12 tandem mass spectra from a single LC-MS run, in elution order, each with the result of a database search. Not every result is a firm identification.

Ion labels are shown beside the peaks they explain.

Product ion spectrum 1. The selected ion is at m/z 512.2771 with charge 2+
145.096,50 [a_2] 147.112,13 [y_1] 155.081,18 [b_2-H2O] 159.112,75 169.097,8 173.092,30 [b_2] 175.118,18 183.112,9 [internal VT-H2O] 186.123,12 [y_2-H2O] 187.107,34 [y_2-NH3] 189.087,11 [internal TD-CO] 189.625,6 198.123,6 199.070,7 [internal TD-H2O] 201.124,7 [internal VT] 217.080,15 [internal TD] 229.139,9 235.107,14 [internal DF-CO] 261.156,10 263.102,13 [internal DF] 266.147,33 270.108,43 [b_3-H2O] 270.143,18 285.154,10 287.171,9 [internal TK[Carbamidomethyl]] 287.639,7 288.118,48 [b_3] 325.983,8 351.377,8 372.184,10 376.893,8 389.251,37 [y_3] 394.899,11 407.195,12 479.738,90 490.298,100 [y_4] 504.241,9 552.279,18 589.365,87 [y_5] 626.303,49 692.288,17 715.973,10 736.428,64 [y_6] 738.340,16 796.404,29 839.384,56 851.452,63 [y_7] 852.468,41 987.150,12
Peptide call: ATDFVTK[Carbamidomethyl]GK
ID confidence: moderate
Close rivals: ATDFVTKGK[Carbamidomethyl] (very low)

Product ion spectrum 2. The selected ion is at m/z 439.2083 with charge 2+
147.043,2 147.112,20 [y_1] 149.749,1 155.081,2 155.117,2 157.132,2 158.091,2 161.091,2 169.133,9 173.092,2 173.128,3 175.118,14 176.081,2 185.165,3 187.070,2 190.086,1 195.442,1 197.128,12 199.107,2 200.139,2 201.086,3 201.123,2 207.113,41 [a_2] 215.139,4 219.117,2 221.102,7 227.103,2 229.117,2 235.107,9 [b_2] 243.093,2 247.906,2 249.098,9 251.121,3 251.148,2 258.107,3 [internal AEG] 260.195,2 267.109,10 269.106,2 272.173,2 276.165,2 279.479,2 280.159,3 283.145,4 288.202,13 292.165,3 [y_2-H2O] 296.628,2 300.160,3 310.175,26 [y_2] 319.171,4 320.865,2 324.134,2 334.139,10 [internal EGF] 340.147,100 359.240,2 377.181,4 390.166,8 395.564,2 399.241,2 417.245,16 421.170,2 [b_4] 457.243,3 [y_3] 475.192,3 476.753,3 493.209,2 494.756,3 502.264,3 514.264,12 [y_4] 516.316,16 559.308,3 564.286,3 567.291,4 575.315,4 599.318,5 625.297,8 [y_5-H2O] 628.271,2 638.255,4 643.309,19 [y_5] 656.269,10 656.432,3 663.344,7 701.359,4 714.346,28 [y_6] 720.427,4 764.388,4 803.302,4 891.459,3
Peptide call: YAEGFYK
ID confidence: very high

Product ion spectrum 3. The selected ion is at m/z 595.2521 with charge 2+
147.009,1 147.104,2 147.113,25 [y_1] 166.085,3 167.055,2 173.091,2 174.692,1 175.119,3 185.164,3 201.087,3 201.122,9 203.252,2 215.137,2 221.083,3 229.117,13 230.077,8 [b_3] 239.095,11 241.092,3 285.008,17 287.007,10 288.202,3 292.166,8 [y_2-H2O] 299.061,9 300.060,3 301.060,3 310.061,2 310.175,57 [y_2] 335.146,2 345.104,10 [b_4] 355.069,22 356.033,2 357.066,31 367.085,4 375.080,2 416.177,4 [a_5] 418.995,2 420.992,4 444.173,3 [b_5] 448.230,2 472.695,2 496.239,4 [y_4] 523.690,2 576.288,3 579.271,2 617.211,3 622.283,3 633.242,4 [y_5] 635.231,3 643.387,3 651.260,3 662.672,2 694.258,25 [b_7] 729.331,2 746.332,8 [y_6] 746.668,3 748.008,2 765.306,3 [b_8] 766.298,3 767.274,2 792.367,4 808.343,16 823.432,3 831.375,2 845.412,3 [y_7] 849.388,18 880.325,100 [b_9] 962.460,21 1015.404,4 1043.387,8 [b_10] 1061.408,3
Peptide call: GGDDVIDADYK with a sodium ion in place of a proton (+21.982 Da) (unlocalised)
ID confidence: high

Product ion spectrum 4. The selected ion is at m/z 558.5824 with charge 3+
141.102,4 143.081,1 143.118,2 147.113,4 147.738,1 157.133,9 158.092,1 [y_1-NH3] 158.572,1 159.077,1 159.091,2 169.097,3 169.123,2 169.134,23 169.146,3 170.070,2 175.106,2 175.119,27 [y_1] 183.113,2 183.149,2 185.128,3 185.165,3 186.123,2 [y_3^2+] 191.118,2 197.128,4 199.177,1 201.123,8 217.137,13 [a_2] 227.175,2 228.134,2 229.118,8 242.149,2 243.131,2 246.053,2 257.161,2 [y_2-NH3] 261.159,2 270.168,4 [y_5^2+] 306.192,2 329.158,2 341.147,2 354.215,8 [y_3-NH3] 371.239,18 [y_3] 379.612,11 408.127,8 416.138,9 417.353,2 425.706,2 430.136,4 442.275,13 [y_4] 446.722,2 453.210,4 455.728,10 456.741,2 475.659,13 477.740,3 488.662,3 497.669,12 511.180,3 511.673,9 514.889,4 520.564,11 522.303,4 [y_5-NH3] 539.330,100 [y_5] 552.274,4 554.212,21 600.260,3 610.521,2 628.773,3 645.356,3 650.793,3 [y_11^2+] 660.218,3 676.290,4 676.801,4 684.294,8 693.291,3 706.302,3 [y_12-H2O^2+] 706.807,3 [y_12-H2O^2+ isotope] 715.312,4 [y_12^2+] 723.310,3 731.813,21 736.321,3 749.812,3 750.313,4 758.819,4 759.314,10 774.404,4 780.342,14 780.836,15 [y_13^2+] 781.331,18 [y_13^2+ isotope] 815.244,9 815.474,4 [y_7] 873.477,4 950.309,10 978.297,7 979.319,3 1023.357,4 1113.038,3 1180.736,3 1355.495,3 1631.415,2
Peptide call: LMEAC[Carbamidomethyl]DTYIPAPVR with a calcium ion in place of two protons (+37.947 Da); the site is not settled
ID confidence: high

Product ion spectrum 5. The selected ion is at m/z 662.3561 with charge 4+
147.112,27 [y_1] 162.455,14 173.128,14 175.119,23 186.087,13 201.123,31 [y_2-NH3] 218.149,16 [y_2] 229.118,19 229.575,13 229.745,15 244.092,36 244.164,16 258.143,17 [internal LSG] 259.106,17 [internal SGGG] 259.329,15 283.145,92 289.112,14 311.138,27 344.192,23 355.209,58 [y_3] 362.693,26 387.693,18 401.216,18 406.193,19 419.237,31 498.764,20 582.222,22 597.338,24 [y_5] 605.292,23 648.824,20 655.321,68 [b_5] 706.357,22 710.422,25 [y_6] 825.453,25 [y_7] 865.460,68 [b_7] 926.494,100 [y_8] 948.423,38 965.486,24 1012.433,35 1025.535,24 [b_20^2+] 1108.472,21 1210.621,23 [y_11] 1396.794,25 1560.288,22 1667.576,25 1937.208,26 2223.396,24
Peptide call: IM[Oxidation]IH[Oxidation]QPLLSGGGLSGQVTDIEIHAK
ID confidence: very low

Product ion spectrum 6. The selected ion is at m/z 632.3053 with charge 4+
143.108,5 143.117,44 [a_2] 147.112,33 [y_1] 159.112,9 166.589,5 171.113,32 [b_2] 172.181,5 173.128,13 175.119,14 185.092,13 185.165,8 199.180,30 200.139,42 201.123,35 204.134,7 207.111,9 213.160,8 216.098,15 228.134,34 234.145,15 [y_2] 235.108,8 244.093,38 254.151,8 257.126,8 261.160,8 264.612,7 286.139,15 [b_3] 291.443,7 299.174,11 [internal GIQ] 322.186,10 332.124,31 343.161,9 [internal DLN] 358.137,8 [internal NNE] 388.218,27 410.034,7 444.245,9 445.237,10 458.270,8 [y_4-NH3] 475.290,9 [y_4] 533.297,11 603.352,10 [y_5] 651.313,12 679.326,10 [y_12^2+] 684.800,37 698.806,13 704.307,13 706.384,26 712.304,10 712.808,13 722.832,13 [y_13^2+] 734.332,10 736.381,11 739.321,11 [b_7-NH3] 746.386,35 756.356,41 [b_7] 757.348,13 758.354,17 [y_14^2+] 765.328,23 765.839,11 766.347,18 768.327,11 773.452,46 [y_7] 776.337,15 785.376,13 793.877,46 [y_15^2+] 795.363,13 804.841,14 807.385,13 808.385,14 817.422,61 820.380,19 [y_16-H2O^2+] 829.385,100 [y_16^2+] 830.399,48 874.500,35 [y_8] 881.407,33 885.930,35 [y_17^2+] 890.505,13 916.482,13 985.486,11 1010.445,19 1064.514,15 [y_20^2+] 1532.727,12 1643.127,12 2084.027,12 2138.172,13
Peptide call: VADLNNEIAAASSEQTTGIQQISK with a calcium ion in place of two protons (+37.947 Da) (unlocalised)
ID confidence: high

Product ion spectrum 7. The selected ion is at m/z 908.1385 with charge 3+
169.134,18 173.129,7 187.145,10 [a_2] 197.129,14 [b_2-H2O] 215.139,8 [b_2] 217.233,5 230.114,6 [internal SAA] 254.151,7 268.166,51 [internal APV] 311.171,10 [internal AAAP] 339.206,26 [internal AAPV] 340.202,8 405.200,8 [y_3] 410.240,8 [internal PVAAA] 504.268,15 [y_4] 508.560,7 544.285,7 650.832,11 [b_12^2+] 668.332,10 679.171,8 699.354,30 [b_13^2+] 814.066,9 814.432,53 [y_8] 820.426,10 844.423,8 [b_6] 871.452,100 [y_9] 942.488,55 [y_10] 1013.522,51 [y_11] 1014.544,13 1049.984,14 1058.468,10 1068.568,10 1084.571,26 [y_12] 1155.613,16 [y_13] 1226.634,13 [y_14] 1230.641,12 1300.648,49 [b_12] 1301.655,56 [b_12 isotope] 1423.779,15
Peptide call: TLEEK[Carbamidomethyl]WGVSAAAPVAAAAAGPAAAVEEK
ID confidence: moderate

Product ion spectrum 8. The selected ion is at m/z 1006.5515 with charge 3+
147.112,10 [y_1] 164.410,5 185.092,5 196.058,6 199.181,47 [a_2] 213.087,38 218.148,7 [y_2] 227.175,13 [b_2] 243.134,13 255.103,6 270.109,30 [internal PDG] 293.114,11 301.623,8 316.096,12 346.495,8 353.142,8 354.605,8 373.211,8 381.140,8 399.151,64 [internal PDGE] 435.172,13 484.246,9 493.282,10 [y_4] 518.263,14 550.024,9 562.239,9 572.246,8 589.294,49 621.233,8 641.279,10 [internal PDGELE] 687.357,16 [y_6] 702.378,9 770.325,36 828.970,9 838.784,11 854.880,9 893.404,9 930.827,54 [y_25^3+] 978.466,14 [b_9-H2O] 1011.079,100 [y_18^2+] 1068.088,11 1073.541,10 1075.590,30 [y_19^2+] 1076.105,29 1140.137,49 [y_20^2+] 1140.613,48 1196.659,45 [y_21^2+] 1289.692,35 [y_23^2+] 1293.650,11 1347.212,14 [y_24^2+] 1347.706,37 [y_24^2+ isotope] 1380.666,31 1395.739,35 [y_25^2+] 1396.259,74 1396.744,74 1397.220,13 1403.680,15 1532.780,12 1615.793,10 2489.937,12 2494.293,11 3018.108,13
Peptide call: LIPDGELEEPLIIRPTSETIIGHQFAK with an M+1 precursor
ID confidence: high

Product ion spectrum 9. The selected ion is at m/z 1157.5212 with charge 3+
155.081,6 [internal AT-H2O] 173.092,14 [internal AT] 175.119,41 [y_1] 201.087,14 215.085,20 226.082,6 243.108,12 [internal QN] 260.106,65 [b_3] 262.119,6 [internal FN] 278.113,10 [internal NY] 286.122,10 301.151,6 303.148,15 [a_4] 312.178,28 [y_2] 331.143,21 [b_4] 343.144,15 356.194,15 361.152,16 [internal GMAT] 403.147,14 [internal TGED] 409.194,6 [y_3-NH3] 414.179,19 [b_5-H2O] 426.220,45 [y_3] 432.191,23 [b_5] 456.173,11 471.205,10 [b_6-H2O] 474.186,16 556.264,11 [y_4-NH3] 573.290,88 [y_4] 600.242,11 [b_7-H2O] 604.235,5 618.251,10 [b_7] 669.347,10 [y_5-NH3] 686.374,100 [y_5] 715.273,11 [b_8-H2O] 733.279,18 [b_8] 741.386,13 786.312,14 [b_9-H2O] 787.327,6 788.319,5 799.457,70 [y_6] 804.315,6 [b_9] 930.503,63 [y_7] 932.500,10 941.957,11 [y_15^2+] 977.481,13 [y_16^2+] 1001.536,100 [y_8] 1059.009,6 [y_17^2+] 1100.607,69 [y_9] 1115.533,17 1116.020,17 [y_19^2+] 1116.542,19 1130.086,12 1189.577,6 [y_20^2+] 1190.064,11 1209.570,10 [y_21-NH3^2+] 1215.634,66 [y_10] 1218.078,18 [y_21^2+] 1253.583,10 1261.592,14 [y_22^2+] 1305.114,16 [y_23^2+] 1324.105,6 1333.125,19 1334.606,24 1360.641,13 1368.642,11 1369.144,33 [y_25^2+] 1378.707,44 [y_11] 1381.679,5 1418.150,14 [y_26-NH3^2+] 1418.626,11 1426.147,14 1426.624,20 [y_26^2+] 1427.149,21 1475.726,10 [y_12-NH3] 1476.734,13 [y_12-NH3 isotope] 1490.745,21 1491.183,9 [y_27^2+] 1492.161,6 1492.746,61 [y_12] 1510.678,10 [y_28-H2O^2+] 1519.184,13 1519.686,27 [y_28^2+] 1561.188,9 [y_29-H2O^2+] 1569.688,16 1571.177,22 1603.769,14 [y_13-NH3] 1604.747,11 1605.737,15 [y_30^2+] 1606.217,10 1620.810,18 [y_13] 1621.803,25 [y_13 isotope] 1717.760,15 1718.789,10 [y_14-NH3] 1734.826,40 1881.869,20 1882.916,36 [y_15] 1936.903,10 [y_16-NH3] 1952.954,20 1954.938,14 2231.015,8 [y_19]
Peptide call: AGMATGEDAGSSGFGGYAFN[Deamidated]QNYDVAMLLFNHR with an M+1 precursor
ID confidence: low
Close rivals: AGMATGEDAGSSGFGGYAFNQNYDVAMLLFNHR with an M+2 precursor (very low); AGMATGEDAGSSGFGGYAFNQ[Deamidated]NYDVAMLLFNHR with an M+1 precursor (very low)

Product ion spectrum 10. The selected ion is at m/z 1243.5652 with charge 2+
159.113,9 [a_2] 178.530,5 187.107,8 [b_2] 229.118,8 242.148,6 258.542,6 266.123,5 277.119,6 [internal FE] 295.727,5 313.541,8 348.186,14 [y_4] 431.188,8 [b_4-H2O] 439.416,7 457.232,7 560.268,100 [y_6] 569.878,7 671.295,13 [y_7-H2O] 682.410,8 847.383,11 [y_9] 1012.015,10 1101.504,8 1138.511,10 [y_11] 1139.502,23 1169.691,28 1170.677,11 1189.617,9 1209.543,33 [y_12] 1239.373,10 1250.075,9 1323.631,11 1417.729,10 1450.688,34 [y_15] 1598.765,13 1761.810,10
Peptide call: SVFDFEYFGALAYQSAEPDSGGK with an M+1 precursor
ID confidence: high

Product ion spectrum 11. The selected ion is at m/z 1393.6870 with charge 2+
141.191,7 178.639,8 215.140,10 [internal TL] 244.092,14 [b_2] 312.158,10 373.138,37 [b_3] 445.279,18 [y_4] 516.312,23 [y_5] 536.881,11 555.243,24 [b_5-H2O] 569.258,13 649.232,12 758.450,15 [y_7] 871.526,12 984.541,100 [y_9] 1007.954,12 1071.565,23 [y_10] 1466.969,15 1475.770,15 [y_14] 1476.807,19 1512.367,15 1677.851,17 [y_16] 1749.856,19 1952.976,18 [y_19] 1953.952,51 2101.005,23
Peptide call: DQEVTLFGFASDGSFLSPEELAVQAK with an M+1 precursor
ID confidence: high

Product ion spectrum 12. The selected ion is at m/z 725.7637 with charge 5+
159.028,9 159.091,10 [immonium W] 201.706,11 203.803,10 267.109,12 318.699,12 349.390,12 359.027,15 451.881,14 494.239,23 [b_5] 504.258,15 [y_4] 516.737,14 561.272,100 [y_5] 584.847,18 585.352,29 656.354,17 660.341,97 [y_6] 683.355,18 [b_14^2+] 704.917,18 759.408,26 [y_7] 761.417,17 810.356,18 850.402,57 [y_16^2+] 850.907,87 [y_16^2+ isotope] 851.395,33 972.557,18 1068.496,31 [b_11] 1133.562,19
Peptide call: DHGALVTASTDLLAMTLLTPPGEWGADMVVGNSQR with an M+1 precursor
ID confidence: low

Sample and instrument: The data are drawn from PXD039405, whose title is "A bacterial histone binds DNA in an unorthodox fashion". Experimental condition: organism: Bdellovibrio bacteriovorus; material: cells; extract: whole cell extract; method: Q Exactive, HCD, 120 min gradient. enzyme=trypsin. The fragmentation method was HCD.